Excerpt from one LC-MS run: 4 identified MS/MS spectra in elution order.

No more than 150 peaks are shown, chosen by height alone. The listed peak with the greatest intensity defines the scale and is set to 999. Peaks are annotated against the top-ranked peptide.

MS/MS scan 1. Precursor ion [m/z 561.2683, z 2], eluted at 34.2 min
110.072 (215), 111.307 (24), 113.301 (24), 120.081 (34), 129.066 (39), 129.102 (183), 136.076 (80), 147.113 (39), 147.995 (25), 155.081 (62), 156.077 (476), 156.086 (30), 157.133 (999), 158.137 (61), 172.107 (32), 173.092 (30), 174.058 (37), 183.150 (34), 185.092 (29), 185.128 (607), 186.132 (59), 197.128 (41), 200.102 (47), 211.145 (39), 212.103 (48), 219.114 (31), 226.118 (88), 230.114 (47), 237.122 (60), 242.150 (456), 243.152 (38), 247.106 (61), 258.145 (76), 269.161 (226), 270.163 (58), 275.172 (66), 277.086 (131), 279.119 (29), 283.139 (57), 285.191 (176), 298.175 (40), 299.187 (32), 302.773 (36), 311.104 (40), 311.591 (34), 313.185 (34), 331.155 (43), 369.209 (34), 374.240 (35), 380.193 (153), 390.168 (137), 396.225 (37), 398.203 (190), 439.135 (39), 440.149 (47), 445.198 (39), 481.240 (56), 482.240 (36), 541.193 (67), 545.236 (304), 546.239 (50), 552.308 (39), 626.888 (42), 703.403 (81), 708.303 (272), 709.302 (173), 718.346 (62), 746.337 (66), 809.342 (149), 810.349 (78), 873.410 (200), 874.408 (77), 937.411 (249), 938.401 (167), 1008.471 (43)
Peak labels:
156.08	y1 +H
269.16	y2 +I
398.20	y3 +E
545.24	y4 +M(ox)
708.30	y5 +Y
809.34	y6 +T
937.41	y8 +GA
185.13	b2 +LA
242.15	b3 +G
313.19	b4 +A
380.19	y3-H2O
481.24	y4-CH4SO
873.41	y8-CH4SO
396.23	b5-H2O
157.13	a2
285.19	a4
129.07	int. AG
155.08	int. AT-H2O
173.09	int. AT
200.10	int. AGA
212.10	int. GAT-H2O
230.11	int. GAT
277.09	int. M(ox)E
311.10	int. YM(ox)
390.17	int. M(ox)EI
440.15	int. YM(ox)E
541.19	int. TYM(ox)E
110.07	immonium H
136.08	immonium Y
158.14	a2 isotope
186.13	b2 isotope
243.15	b3 isotope
270.16	y2 isotope
482.24	y4-CH4SO isotope
546.24	y4 isotope
709.30	y5 isotope
810.35	y6 isotope
874.41	y8-CH4SO isotope
Peptide matches:
1) LAGATYM(ox)EIH (0.99)
Modified residues: oxidation on M7 | Chemical formula: C49H76N12O16S | Explained intensity: 77% | Backbone bonds with an ion: 8 of 9

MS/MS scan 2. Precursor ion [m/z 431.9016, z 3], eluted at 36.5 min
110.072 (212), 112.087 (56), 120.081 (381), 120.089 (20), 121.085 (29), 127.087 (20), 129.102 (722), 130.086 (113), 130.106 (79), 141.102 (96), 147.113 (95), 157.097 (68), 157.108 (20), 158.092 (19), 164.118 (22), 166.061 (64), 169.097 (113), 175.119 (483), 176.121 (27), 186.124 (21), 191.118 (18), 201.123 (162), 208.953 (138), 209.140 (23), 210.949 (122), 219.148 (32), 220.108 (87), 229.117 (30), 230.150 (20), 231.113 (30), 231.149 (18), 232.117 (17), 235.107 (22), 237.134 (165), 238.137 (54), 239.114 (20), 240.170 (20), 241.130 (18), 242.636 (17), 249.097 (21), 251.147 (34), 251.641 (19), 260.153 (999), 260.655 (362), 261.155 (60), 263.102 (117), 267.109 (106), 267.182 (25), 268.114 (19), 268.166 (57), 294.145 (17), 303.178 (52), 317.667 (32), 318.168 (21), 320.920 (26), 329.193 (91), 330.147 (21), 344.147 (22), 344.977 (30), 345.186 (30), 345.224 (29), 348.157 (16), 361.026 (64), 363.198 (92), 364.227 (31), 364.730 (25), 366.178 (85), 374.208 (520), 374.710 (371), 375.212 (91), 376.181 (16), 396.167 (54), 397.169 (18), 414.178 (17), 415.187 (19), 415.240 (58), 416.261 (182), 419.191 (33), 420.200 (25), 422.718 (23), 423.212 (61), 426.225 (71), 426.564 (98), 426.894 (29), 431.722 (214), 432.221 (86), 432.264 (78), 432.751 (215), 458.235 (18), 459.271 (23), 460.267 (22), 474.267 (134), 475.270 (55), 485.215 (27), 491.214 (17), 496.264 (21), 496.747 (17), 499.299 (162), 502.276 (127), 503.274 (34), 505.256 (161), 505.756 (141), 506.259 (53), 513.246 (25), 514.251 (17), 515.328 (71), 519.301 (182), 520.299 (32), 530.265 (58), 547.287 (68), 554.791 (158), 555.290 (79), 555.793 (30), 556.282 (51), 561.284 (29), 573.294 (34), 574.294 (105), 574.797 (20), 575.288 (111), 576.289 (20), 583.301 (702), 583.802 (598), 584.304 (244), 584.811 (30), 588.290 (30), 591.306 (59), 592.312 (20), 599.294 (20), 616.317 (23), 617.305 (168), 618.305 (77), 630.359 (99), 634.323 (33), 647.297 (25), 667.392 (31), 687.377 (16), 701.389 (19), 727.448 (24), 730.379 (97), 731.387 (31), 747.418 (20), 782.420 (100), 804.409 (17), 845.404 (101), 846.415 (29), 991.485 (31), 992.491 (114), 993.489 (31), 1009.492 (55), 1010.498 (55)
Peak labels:
175.12	y1 +R
519.30	y4 +STR
260.15	y4 2+
634.32	y5 +D
317.67	y5 2+
374.21	y6 2+ +L
505.26	y8 2+ +FD
554.79	y9 2+ +V
583.30	y10 2+ +G
186.12	b2 +KG
547.29	b5 +VFD
157.11	y1-H2O
158.09	y1-NH3
502.28	y4-NH3
251.15	y4-H2O 2+
251.64	y4-NH3 2+
616.32	y5-H2O
617.31	y5-NH3
730.38	y6-NH3
991.49	y8-H2O
496.75	y8-NH3 2+
574.29	y10-H2O 2+
169.10	b2-NH3
267.18	b3-H2O
268.17	b3-NH3
530.27	b5-NH3
845.40	b8-NH3
422.72	b8-H2O 2+
426.23	p-NH3 3+
129.10	int. GV-CO
157.10	int. GV
201.12	int. DL-CO
229.12	int. DL
235.11	int. FD-CO
263.10	int. FD
344.15	int. DLD
345.19	int. STR
419.19	int. GVFD
491.21	int. FDLD
112.09	immonium R-NH3
120.08	immonium F
121.09	immonium F isotope
130.11	int. GV-CO isotope
176.12	y1 isotope
260.66	y4 2+ isotope
261.16	y4 2+ 2nd isotope
318.17	y5 2+ isotope
374.71	y6 2+ isotope
375.21	y6 2+ 2nd isotope
505.76	y8 2+ isotope
506.26	y8 2+ 2nd isotope
555.29	y9 2+ isotope
555.79	y9 2+ 2nd isotope
574.80	y10-H2O 2+ isotope
583.80	y10 2+ isotope
584.30	y10 2+ 2nd isotope
584.81	y10 2+ 3rd isotope
618.31	y5-NH3 isotope
731.39	y6-NH3 isotope
846.42	b8-NH3 isotope
Peptide matches:
1) KGVFDLDSTRR (0.99)
Modified residues: none | Chemical formula: C55H92N18O18 | Explained intensity: 63% | Backbone bonds with an ion: 7 of 10

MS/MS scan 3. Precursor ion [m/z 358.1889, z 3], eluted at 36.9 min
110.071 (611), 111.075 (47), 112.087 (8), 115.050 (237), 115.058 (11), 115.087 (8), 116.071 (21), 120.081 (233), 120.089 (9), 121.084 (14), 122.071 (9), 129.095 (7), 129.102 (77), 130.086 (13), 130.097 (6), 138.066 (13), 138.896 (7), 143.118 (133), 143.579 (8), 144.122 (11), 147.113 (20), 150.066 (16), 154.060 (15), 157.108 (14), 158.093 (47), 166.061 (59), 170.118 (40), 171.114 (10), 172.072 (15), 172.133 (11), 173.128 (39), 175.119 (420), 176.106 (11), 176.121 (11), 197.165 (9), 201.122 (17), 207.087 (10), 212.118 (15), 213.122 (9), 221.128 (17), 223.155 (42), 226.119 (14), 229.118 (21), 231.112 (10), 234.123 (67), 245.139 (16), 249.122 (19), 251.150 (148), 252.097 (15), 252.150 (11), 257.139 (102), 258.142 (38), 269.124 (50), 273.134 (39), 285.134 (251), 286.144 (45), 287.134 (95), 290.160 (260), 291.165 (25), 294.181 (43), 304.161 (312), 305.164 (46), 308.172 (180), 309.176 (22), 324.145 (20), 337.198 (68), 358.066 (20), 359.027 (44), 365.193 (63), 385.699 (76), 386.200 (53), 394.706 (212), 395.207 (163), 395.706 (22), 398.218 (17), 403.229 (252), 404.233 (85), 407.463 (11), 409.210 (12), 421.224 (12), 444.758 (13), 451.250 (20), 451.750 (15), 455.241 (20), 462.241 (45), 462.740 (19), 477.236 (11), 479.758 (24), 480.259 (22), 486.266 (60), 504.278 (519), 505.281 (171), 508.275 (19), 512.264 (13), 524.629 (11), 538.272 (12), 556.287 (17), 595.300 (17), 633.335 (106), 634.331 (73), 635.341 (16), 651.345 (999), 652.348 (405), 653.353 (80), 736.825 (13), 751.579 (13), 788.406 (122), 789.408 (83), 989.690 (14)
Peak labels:
175.12	y1 +R
304.16	y2 +E
403.23	y3 +V
504.28	y4 +T
651.35	y5 +F
788.41	y6 +H
394.71	y6 2+
451.25	y7 2+ +I
479.76	y8 2+ +G
115.05	b2 +GG
172.07	b3 +G
157.11	y1-H2O
158.09	y1-NH3
287.13	y2-NH3
143.58	y2-H2O 2+
486.27	y4-H2O
633.34	y5-H2O
385.70	y6-H2O 2+
154.06	b3-H2O
143.12	int. GI-CO
171.11	int. GI
173.13	int. TV-CO
201.12	int. TV
221.13	int. FT-CO
223.16	int. IH-CO
229.12	int. VE
231.11	int. FT-H2O
249.12	int. FT
251.15	int. IH
257.14	int. HF-CO
285.13	int. HF
308.17	int. GIH
365.19	int. GGIH
398.22	int. IHF
455.24	int. GIHF
477.24	int. FTVE
110.07	immonium H
112.09	immonium R-NH3
120.08	immonium F
111.08	immonium H isotope
121.08	immonium F isotope
144.12	int. GI-CO isotope
176.12	y1 isotope
258.14	int. HF-CO isotope
305.16	y2 isotope
309.18	int. GIH isotope
386.20	y6-H2O 2+ isotope
395.21	y6 2+ isotope
395.71	y6 2+ 2nd isotope
404.23	y3 isotope
451.75	y7 2+ isotope
480.26	y8 2+ isotope
505.28	y4 isotope
652.35	y5 isotope
653.35	y5 2nd isotope
789.41	y6 isotope
Peptide matches:
1) GGGIHFTVER (0.99)
Modified residues: none | Chemical formula: C47H73N15O14 | Explained intensity: 82% | Backbone bonds with an ion: 8 of 9

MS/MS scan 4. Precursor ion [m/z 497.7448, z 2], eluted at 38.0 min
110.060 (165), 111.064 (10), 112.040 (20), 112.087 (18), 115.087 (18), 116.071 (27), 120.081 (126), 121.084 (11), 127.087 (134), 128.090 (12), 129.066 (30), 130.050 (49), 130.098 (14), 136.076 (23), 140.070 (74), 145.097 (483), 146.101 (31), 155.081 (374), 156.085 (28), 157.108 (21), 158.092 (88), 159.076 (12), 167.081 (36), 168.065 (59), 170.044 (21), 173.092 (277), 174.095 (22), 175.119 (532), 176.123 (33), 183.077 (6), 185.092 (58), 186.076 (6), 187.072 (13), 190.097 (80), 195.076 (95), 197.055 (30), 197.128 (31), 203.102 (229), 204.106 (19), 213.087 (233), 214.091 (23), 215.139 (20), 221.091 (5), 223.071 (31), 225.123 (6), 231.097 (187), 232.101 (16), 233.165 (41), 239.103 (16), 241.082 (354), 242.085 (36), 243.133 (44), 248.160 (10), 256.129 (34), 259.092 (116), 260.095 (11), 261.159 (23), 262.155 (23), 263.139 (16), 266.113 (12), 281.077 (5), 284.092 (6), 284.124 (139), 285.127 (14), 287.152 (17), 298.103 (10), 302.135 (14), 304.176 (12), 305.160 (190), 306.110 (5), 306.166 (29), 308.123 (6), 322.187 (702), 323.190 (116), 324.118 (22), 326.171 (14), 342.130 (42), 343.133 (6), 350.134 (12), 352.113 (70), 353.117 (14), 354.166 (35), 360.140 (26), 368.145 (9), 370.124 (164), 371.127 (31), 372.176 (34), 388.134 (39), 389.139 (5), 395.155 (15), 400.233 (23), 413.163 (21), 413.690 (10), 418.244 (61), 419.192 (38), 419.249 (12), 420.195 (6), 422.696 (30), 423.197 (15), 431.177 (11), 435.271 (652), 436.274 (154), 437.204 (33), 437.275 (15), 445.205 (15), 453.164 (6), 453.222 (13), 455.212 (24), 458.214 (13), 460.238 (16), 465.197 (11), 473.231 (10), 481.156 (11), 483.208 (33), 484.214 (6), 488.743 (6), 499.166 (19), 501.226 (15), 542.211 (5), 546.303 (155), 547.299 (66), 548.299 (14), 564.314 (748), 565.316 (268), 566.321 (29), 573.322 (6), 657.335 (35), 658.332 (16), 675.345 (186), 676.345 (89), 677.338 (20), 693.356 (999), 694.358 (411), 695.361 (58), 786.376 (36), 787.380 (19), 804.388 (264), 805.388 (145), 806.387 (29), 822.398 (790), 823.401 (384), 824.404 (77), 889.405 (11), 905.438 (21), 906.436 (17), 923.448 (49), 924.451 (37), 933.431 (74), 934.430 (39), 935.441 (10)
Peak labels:
175.12	y1 +R
322.19	y2 +F
435.27	y3 +L
564.31	y4 +E
693.36	y5 +E
822.40	y6 +E
923.45	y7 +T
173.09	b2 +AT
302.14	b3 +E
431.18	b4 +E
157.11	y1-H2O
158.09	y1-NH3
304.18	y2-H2O
305.16	y2-NH3
418.24	y3-NH3
546.30	y4-H2O
675.35	y5-H2O
804.39	y6-H2O
905.44	y7-H2O
453.22	y7-H2O 2+
155.08	b2-H2O
284.12	b3-H2O
413.16	b4-H2O
542.21	b5-H2O
145.10	a2
488.74	p-H2O 2+
203.10	int. TE-CO
213.09	int. TE-H2O
215.14	int. EL-CO
225.12	int. EL-H2O
231.10	int. TE
233.17	int. LF-CO
241.08	int. EE-H2O
243.13	int. EL
259.09	int. EE
261.16	int. LF
342.13	int. TEE-H2O
354.17	int. EEL-H2O
360.14	int. TEE
370.12	int. EEE-H2O
372.18	int. EEL
388.13	int. EEE
112.09	immonium R-NH3
120.08	immonium F
121.08	immonium F isotope
146.10	a2 isotope
156.09	b2-H2O isotope
174.10	b2 isotope
176.12	y1 isotope
204.11	int. TE-CO isotope
214.09	int. TE-H2O isotope
232.10	int. TE isotope
242.09	int. EE-H2O isotope
260.10	int. EE isotope
285.13	b3-H2O isotope
306.17	y2-NH3 isotope
323.19	y2 isotope
343.13	int. TEE-H2O isotope
371.13	int. EEE-H2O isotope
389.14	int. EEE isotope
419.25	y3-NH3 isotope
436.27	y3 isotope
437.28	y3 2nd isotope
565.32	y4 isotope
566.32	y4 2nd isotope
676.35	y5-H2O isotope
694.36	y5 isotope
695.36	y5 2nd isotope
805.39	y6-H2O isotope
806.39	y6-H2O 2nd isotope
823.40	y6 isotope
824.40	y6 2nd isotope
906.44	y7-H2O isotope
924.45	y7 isotope
Peptide matches:
1) ATEEELFR (0.99)
Modified residues: none | Chemical formula: C43H67N11O16 | Explained intensity: 84% | Backbone bonds with an ion: 7 of 7

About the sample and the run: Species: Homo sapiens. Fragmentation was carried out by HCD.